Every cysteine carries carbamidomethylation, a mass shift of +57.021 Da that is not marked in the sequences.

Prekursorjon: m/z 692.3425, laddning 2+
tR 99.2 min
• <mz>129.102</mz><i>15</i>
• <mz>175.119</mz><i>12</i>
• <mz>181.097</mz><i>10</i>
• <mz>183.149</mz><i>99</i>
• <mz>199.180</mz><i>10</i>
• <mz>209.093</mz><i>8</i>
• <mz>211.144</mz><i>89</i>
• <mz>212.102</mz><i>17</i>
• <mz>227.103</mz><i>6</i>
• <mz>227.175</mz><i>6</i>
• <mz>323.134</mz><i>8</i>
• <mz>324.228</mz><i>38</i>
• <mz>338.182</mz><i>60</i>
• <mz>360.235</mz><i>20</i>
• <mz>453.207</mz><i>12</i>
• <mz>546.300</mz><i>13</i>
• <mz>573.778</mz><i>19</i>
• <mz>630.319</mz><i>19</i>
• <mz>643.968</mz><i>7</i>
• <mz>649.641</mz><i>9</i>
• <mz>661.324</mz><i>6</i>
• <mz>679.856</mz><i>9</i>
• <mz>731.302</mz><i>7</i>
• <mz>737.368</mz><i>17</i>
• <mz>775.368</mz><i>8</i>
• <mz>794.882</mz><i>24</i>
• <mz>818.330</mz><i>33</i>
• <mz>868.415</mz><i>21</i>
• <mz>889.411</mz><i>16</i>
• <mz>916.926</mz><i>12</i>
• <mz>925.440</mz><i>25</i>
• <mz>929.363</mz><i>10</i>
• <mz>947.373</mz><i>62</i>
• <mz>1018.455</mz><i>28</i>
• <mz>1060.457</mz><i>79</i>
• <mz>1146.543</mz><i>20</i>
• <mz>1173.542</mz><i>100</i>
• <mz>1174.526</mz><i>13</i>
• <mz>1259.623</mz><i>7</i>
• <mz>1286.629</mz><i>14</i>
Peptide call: PIIIESYDDYR
Est. probability: 99%
Other candidates: n/a
Source protein: Cytochrome c oxidase subunit 4, mitochondrial (COX4, P04037)
Position in protein: 97-107
Taxon: Saccharomyces cerevisiae
Neutral mass: 1382.670 Da
Residues the ladder does not order: Y7-D8
Peak assignments: 1173.54 y9, 183.15 a2, 211.14 b2, 1060.46 y8, 947.37 y7, 338.18 y2, 324.23 b3, 818.33 y6, 1286.63 y10, 453.21 y3, 175.12 y1, 929.36 y7-H2O, 199.18 II-CO internal, 731.30 y5, 227.18 II internal

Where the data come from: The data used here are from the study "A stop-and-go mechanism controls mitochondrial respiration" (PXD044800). The sample was taken from Saccharomyces cerevisiae. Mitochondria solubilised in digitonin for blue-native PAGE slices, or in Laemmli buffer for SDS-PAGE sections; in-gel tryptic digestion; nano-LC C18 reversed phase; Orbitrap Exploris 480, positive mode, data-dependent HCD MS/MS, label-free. Sample conditions: material: mitochondria. Enzyme: trypsin. Acquisition was done on Orbitrap Exploris 480.